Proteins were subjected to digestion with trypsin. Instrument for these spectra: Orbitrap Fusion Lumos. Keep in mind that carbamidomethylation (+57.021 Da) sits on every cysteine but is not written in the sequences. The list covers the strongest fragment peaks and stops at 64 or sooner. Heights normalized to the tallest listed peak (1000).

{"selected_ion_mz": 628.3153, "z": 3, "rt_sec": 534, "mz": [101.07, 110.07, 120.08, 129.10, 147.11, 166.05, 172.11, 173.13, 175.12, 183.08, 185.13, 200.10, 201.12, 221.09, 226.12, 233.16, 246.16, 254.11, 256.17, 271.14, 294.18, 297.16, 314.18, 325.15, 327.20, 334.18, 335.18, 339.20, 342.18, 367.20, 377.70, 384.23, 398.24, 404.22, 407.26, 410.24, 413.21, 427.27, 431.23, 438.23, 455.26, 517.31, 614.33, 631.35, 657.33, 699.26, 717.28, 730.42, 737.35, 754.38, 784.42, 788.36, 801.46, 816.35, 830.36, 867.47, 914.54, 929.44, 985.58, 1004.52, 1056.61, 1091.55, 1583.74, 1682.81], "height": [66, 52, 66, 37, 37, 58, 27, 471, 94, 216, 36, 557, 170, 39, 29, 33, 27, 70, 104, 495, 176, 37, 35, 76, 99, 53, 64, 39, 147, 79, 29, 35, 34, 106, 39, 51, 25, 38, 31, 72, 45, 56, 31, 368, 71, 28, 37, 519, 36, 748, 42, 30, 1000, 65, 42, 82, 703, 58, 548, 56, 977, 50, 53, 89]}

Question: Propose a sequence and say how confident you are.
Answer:
- TVVTEDFSHLPPEQQR - very strong

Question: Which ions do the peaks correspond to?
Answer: 101.07 is immonium Q, 110.07 is immonium H, 120.08 is immonium F, 173.13 is a2, 175.12 is y1, 201.12 is b2, 377.70 is y6²⁺, 431.23 is y3, 657.33 is y5, 737.35 is y6-NH3, 754.38 is y6, 867.47 is y7, 1004.52 is y8, 1091.55 is y9, 1583.74 is y13, 1682.81 is y14

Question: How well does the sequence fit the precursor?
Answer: m/z calculated: 628.3146. Resulting error: +1.1 ppm.

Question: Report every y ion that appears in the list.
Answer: y1, y3, y5, y6, y7, y8, y9, y13 and y14.

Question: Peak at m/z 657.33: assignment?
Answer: Ion: y5. m/z: 657.33. Corresponds to the last 5 residues (PEQQR), charge 1+.